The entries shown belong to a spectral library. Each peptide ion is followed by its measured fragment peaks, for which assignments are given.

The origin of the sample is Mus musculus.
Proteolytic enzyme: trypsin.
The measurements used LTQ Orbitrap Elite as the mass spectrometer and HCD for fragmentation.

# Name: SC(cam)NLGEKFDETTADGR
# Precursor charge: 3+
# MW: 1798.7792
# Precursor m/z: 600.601
[166.09,20]
[181.54,16]
[181.56,49]
[196.91,7]
[200.14,9] int(NL-CO)
[213.03,12]
[216.10,7]
[220.07,13] a2
[221.61,8]
[228.14,7] int(NL)
[232.14,30] y2
[247.11,23]
[248.07,72] b2
[347.17,12] y3
[362.11,20] b3
[418.20,28] y4
[447.20,11] a4
[475.20,19] b4
[519.25,33] y5
[526.23,14] b9++
[543.32,11]
[566.62,11]
[568.28,13]
[570.27,11] y10++
[577.25,12]
[579.97,16]
[580.31,19]
[588.60,12]
[588.92,9]
[589.26,12]
[594.93,12] precursor-NH3+++
[620.30,34] y6
[654.79,10] y12-NH3++
[663.30,86] y12++
[706.86,11]
[719.84,40] y13++
[721.86,43]
[749.34,16] y7
[758.86,9]
[767.86,12] y14-H2O++
[768.36,20] y14-NH3++
[776.86,86] y14++
[777.37,100] y14++ iso1
[778.40,63]
[807.35,9]
[864.37,24] y8
[1011.44,17] y9
[1012.43,10]
Certainty: 0.99

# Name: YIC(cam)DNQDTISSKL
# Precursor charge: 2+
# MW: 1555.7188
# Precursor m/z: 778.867
[136.08,26] imm(Y)
[144.36,7]
[181.55,77]
[216.13,13] int(SK)
[249.16,100] a2
[260.20,19] y2
[275.55,10]
[277.15,39] b2
[347.23,20] y3
[351.68,9]
[434.26,58] y4
[437.19,11] b3
[640.79,42] y11++
[648.39,12] y6
[691.31,13]
[756.89,12]
[763.42,12] y7
[1005.52,22] y9
[1120.54,37] y10
[1280.57,87] y11
Certainty: 0.99